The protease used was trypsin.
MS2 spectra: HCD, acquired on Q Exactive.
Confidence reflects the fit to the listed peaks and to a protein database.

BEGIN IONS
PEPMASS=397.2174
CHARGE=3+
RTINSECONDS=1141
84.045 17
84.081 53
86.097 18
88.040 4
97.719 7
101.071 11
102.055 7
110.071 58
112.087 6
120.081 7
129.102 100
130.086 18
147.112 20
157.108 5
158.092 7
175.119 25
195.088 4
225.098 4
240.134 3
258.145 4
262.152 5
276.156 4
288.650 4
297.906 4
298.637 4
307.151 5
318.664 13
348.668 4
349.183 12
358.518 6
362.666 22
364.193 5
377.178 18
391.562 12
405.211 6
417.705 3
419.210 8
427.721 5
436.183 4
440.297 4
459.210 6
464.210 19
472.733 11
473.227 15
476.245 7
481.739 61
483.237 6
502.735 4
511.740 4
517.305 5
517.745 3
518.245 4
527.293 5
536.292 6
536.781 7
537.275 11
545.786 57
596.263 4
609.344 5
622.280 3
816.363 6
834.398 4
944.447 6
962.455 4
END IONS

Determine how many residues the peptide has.
The peptide has 9 residues.

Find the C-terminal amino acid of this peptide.
Lysine, written K.

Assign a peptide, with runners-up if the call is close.
VKQRLEC[Carbamidomethyl]EK
Probability: 0.99

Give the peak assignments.
mz,ion
84.045,immonium E-18
84.081,immonium K-17
86.097,immonium L/I
101.071,immonium Q
102.055,immonium E
112.087,immonium R-17
129.102,y1-18
130.086,y1-17
147.112,y1
258.145,y2-18
276.156,y2
364.193,y8(3+)
417.705,y6(2+)
436.183,y3
472.733,y7-18(2+)
473.227,y7-17(2+)
481.739,y7(2+)
527.293,QRLE internal
536.781,y8-18(2+)
537.275,y8-17(2+)
545.786,y8(2+)
834.398,y6
944.447,y7-18
962.455,y7